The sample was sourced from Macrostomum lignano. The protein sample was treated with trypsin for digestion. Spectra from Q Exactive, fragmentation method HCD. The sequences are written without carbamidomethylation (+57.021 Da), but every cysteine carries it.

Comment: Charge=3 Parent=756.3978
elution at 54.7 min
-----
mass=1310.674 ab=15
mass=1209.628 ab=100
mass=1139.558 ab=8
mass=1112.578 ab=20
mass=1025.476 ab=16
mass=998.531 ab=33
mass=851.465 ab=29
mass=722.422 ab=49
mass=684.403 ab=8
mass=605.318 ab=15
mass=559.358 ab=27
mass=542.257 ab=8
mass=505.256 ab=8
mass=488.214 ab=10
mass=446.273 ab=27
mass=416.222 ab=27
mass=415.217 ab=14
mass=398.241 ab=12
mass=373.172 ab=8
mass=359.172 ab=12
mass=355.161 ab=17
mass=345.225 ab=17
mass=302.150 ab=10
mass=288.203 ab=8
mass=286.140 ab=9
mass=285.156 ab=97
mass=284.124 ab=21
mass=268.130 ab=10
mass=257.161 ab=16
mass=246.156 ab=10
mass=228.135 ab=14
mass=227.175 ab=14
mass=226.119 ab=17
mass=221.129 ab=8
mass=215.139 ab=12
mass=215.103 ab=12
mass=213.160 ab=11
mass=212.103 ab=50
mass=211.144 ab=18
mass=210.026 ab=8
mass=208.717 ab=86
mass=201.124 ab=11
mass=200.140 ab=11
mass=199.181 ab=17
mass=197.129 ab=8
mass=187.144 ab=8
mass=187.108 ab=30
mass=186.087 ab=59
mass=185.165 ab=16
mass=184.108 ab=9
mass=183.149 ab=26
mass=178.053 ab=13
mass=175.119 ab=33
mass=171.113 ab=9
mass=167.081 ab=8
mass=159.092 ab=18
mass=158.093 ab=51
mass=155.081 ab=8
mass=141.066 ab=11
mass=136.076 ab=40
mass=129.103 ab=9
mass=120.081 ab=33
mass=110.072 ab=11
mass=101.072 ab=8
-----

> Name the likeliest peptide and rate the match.
  NAVITSNGSLTPNFEYITGLR | secure, 99%

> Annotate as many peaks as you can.
175.12 [y1+], 288.20 [y2+], 345.23 [y3+], 446.27 [y4+], 559.36 [y5+], 722.42 [y6+], 851.47 [y7+], 998.53 [y8+], 1112.58 [y9+], 1209.63 [y10+], 605.32 [y10++], 1310.67 [y11+], 186.09 [b2+], 285.16 [b3+], 398.24 [b4+], 268.13 [b3-NH3+], 158.09 [a2+], 257.16 [a3+], 171.11 [int(AV)], 184.11 [int(PN-CO)], 185.17 [int(VI-CO)], 187.14 [int(IT-CO)], 197.13 [int(IT-H2O)], 201.12 [int(SL)], 212.10 [int(PN)], 213.16 [int(VI)], 215.14 [int(IT)], 359.17 [int(PNF)], 488.21 [int(PNFE)], 120.08 [Imm-F], 136.08 [Imm-Y]

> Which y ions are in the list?
y1, y2, y3, y4, y5, y6, y7, y8, y9, y10 and y11.

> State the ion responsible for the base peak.
m/z 1209.628 corresponds to y10+, i.e. the last 10 residues (PNFEYITGLR), charge 1+.

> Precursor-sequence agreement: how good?
The error is +5.4 ppm, given a calculated m/z of 756.3937.

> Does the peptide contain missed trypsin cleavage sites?
No.